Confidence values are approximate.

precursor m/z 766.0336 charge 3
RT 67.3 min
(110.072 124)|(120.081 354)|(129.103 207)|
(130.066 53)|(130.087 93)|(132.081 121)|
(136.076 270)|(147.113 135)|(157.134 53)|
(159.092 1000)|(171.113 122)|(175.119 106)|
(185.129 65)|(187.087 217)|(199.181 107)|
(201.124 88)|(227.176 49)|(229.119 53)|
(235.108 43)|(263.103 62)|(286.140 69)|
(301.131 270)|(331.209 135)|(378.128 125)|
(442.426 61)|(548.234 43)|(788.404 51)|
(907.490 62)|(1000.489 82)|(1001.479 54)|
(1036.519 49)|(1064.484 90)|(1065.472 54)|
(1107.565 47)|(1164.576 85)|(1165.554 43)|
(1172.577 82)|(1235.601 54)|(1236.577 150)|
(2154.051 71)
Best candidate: GGWLDFDVAVATPDMM(ox)KDVGR (uncertain, 45%); alternatively GGWLDFDVAVATPDM(ox)MKDVGR (uncertain, 45%)
Neutral mass: 2295.079 Da
Labelled peaks (first sequence): y1 175.119, y3 331.209, y9 1064.484, y10 1165.554, y11 1236.577, b3 301.131, y9-CH4SO 1000.489, y11-CH4SO 1172.577, int(VA) 171.113, int(LD-CO) 201.124, int(LD) 229.119, int(DF-CO) 235.108, int(DF) 263.103, int(DVA) 286.140, int(DFD) 378.128, immonium F 120.081, immonium W 159.092

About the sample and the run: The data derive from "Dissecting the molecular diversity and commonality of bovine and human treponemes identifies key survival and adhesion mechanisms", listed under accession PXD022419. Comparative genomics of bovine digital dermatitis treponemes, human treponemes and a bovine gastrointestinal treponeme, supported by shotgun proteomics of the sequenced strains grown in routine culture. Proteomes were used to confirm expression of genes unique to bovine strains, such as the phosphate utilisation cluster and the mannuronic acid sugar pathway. Conditions of this sample: material: cell pellet. Digestion protease: trypsin. Spectra from Q Exactive.